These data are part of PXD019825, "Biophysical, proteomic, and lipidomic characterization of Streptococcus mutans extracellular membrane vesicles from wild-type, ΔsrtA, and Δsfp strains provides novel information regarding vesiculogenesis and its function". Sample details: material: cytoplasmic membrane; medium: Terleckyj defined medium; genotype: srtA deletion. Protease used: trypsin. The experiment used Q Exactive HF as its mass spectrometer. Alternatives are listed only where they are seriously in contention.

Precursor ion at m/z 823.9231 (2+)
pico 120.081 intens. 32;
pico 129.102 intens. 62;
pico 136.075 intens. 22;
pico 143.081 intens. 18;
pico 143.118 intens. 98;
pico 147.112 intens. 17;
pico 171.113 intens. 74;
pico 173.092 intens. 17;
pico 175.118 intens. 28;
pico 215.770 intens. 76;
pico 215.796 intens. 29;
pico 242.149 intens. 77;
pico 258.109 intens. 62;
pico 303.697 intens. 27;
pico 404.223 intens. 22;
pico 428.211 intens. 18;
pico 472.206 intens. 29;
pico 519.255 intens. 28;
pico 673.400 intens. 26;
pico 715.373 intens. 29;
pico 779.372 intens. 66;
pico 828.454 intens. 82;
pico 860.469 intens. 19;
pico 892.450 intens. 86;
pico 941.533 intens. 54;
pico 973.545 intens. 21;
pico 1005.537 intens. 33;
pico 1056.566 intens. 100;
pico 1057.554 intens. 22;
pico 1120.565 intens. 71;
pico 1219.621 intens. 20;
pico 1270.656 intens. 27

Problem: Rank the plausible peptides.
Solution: AVAADVDILM[Oxidation]IDTAGR - very strong, 99%

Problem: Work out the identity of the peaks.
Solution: y1 (175.118), y4 (404.223), y5 (519.255), y7 (779.372), y8 (892.450), y9 (1005.537), y10 (1120.565), y11 (1219.621), b2 (171.113), b3 (242.149), b5 (428.211), y7-CH4SO (715.373), y8-CH4SO (828.454), y9-CH4SO (941.533), y10-CH4SO (1056.566), y12-CH4SO (1270.656), a2 (143.118), internal AA (143.081), internal TA (173.092), internal AAD (258.109)

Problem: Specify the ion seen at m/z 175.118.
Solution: For m/z 175.118, the assignment is y1: the last residue (R), charge 1+.

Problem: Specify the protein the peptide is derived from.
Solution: Signal recognition particle receptor FtsY (ftsY, Q8CWX8), residues 372 to 387.

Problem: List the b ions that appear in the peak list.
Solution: b2, b3 and b5.

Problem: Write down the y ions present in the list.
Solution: y1, y4, y5, y7, y8, y9, y10 and y11.